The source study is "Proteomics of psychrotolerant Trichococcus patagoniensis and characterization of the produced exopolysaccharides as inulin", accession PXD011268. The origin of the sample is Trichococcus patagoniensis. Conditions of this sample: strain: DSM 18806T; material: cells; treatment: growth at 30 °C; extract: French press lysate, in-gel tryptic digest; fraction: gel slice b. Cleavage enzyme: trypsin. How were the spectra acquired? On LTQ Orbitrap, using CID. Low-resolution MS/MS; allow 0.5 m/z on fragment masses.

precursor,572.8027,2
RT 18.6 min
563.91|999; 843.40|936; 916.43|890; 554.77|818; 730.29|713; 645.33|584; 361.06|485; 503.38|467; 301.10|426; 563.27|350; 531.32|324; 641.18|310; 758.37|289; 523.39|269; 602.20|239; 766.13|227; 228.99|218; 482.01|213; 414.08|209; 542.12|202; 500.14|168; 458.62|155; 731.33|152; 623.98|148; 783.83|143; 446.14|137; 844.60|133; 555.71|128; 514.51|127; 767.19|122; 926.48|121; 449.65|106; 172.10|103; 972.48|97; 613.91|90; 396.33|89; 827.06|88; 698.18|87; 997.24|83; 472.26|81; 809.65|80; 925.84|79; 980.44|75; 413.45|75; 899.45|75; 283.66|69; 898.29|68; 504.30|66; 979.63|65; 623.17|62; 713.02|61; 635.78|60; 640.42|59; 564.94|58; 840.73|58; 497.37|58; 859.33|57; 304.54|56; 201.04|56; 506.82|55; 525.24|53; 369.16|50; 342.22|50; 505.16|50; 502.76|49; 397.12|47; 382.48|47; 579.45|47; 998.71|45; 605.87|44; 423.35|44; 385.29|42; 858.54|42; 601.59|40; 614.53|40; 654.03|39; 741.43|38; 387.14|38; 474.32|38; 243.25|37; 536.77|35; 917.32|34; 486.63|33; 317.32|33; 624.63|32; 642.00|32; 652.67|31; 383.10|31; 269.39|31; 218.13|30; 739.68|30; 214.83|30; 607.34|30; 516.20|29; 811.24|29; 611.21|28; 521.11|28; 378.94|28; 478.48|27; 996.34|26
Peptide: VEGTINGIGER
Reliability: 0.99
Mods: none
Calculated monoisotopic mass: 1143.5884 Da
Error: +2.1 ppm
Matched intensity: 34%
Measured neutral mass: 1143.591 Da
Residues the ladder does not order: G9-R11
Ions assigned: 563.91 (p-H2O(2+)) | 916.43 (y9) | 645.33 (y6) | 361.06 (y3) | 531.32 (y5) | 758.37 (y7) | 523.39 (y10(2+)) | 228.99 (b2) | 500.14 (b5) | 458.62 (y9(2+)) | 472.26 (a5) | 899.45 (y9-NH3) | 859.33 (y8) | 201.04 (a2) | 369.16 (b4-H2O) | 387.14 (b4) | 474.32 (y4) | 917.32 (y9 iso1)